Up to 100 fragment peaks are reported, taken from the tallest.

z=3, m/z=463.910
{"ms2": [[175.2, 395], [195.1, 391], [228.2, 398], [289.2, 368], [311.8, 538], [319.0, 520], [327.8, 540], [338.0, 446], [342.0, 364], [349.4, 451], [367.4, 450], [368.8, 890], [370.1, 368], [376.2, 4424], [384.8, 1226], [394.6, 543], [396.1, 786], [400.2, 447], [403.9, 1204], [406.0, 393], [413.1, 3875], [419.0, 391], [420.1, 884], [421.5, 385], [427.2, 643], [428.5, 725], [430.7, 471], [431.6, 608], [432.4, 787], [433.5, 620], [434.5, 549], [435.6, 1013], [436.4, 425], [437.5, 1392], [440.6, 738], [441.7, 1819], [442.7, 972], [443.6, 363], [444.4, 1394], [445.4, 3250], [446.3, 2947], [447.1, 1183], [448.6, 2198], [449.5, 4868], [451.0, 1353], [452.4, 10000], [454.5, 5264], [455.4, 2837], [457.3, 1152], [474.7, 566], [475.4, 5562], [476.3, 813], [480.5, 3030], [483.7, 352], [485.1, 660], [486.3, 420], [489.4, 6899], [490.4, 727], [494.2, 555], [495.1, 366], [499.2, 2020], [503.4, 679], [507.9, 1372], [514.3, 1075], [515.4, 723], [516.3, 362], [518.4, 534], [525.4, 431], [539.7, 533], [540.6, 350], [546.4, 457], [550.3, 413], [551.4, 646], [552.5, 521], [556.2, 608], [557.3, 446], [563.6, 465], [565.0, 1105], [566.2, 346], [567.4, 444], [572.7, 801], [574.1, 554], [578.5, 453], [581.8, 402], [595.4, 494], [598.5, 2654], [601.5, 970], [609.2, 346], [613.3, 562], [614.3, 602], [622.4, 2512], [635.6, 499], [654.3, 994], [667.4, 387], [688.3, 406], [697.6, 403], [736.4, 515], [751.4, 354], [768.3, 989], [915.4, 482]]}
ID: LNNAPGSNFVSAAK - 0.99
Modifications: none
Calculated mass: 1388.7048 Da
Bond coverage: 8 of 13
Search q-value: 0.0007
Residues whose order the peaks leave open: L1-N2, N3-A4, P5-G6, A12-K14
What each peak is: b2 = 228.2, y3 = 289.2, y7(2+) = 368.8, y4 = 376.2, b8(2+) = 384.8, b4 = 413.1, b9-18(2+) = 449.5, y5-18 = 457.3, y5 = 475.4, y5 isotope = 476.3, y10-18(2+) = 480.5, y10(2+) = 489.4, b10(2+) = 507.9, b6 = 567.4, y6 = 622.4, b7 = 654.3, y7 = 736.4, b8 = 768.3, b9 = 915.4

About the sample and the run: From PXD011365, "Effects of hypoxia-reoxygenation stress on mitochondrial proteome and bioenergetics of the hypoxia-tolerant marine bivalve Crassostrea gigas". Sample origin: Magallana gigas. Protein digestion was performed with trypsin. Fragmentation method: CID. Fragment m/z values are accurate only to about 0.5.